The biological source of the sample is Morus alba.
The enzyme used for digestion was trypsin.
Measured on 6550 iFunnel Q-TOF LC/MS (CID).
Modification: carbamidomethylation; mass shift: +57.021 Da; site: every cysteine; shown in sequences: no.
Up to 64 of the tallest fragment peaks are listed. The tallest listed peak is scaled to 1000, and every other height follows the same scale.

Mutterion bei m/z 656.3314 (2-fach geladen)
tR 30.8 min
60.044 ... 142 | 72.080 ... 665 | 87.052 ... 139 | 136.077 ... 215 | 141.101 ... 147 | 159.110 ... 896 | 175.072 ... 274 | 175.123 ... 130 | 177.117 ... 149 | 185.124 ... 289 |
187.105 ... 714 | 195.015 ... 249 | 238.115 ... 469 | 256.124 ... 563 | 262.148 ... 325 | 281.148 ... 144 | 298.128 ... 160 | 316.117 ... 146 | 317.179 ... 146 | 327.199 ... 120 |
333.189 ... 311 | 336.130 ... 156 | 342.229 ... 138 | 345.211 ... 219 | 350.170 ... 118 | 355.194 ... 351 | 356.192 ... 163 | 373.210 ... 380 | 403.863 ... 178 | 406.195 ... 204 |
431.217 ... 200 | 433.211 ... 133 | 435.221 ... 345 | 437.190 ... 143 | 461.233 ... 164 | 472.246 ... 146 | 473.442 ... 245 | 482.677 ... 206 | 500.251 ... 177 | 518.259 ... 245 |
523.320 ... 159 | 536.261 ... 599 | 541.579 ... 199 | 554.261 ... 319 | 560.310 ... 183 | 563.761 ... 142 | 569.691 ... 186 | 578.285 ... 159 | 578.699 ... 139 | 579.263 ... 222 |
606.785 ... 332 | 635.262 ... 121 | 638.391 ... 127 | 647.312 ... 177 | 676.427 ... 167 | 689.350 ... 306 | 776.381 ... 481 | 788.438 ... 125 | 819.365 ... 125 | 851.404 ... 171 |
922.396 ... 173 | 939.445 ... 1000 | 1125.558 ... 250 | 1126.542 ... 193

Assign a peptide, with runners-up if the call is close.
VSSVYSEVQASR
P(correct): 0.99
Runners-up: none found

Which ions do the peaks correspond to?
60.044 [immonium S]; 72.080 [immonium V]; 136.077 [immonium Y]; 159.110 [a2]; 187.105 [b2]; 256.124 [b3-H2O]; 262.148 [y2]; 333.189 [y3]; 345.211 [a4]; 350.170 [int. SVY]; 355.194 [b4-H2O]; 373.210 [b4]; 461.233 [y4]; 518.259 [b5-H2O]; 536.261 [b5]; 554.261 [y10-H2O++]; 560.310 [y5]; 606.785 [y11++]; 647.312 [precursor-H2O++]; 689.350 [y6]; 776.381 [y7]; 851.404 [b8]; 939.445 [y8]; 1125.558 [y10]

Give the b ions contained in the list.
b2, b4, b5 and b8.